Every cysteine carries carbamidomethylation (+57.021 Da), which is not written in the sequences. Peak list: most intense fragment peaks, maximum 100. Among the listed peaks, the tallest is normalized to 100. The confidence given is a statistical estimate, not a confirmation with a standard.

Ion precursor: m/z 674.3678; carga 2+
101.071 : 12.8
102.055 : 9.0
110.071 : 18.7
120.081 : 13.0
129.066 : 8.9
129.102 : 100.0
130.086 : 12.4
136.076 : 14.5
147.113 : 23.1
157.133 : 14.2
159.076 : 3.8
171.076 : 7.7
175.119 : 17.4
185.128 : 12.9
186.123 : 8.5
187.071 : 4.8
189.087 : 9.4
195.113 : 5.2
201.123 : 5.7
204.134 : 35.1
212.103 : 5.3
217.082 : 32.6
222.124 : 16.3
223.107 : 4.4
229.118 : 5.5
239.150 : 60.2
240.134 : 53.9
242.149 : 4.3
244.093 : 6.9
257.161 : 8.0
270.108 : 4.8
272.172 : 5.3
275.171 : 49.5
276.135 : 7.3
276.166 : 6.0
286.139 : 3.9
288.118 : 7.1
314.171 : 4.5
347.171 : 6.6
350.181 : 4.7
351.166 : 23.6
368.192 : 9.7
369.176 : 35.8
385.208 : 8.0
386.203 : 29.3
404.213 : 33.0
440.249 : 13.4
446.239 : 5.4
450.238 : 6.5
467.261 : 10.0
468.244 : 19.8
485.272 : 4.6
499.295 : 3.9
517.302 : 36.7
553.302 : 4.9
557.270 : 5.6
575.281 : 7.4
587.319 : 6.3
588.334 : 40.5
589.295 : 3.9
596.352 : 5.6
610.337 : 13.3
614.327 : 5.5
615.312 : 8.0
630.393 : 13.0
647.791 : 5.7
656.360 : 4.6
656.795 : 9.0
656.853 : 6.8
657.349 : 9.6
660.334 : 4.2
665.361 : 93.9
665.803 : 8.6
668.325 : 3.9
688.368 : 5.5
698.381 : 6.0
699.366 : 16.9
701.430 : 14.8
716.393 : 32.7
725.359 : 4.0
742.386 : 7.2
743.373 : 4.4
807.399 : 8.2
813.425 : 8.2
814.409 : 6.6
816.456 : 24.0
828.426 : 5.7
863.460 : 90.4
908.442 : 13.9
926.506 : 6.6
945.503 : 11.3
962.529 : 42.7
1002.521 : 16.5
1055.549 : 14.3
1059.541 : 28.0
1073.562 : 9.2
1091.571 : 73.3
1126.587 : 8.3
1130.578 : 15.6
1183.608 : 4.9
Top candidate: QKEVFQALEAGK
Assignment confidence: 99%
Monoisotopic mass: 1346.7194 Da
Intensity explained: 71%
Cleavages seen: 11 of 11
Measured neutral mass: 1346.721 Da
Order not shown by the fragments: none
Annotation:
147.113 → y1
204.134 → y2
275.171 → y3
404.213 → y4
517.302 → y5
588.334 → y6
716.393 → y7
863.460 → y8
962.529 → y9
1091.571 → y10
610.337 → y11 2+
257.161 → b2
386.203 → b3
485.272 → b4
1073.562 → b9
129.102 → y1-H2O
130.086 → y1-NH3
186.123 → y2-H2O
698.381 → y7-H2O
699.366 → y7-NH3
945.503 → y9-NH3
239.150 → b2-H2O
240.134 → b2-NH3
368.192 → b3-H2O
369.176 → b3-NH3
467.261 → b4-H2O
468.244 → b4-NH3
614.327 → b5-H2O
615.312 → b5-NH3
742.386 → b6-H2O
743.373 → b6-NH3
813.425 → b7-H2O
814.409 → b7-NH3
926.506 → b8-H2O
1055.549 → b9-H2O
1126.587 → b10-H2O
1183.608 → b11-H2O
101.071 → a1
665.361 → precursor-H2O 2+
129.066 → int(AG)
157.133 → int(AL-CO)
185.128 → int(AL)
201.123 → int(EV-CO)
229.118 → int(EV)
276.135 → int(FQ)
314.171 → int(ALE)
347.171 → int(FQA)
385.208 → int(ALEA)
446.239 → int(VFQA)
102.055 → immonium E
120.081 → immonium F
Probable co-eluting peptide: TDAGGEDAILQTR [z=2] - y1 175.119, b2 217.082, y2 276.166, b3 288.118, y5 630.393, y6 701.430, y7 816.456, y9 1002.521, y10 1059.541, y11 1130.578

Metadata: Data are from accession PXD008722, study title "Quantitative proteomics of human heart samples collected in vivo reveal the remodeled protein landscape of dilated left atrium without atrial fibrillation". Species sampled: Homo sapiens. Sample details: material: right atrium biopsy; clinical group: mitral valve regurgitation; fraction: 8. The peptides come from proteins digested with trypsin. Instrument: Q Exactive (fragmentation by HCD).